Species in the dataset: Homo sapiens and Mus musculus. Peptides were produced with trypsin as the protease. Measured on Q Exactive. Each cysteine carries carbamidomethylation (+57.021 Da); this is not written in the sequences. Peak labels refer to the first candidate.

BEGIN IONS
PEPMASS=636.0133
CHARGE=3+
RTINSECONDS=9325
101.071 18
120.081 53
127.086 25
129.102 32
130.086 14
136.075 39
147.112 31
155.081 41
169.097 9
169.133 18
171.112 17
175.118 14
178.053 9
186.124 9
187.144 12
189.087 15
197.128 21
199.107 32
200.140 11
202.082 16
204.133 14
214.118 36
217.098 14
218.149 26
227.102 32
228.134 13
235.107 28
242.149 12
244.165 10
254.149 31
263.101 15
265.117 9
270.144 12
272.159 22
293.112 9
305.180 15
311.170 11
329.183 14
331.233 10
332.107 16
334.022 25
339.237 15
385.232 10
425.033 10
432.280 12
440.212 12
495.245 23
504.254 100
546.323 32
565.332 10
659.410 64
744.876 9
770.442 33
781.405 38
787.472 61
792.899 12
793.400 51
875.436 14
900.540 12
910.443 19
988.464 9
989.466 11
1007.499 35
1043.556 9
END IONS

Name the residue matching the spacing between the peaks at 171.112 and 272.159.
Gap of 101.047 observed, consistent with residue mass 101.048 for threonine (T).

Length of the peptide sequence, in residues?
The peptide has 18 residues.

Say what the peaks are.
y1 +K (147.11); y2 +A (218.15); y3 +I (331.23); y4 +T (432.28); y5 +N (546.32); y6 +L (659.41); y7 +Q (787.47); y8 +I (900.54); b2 +IG (171.11); b3 +T (272.16); y1-H2O (129.10); y1-NH3 (130.09); y2-H2O (200.14); y7-NH3 (770.44); y7-H2O++ (385.23); b3-H2O (254.15); b10-H2O (988.46); a3 (244.17); internal LNT-H2O (311.17); internal LNT (329.18); Imm-Q (101.07); Imm-Y (136.08); b10-H2O iso1 (989.47)

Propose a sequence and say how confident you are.
  IGTIYEGASNIQLNTIAK [99%]

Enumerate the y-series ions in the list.
y1, y2, y3, y4, y5, y6, y7 and y8.

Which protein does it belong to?
Short/branched chain specific acyl-CoA dehydrogenase, mitochondrial (ACADSB, P45954, Homo sapiens), residues 409 to 426; number of other genes with the same peptide: 1.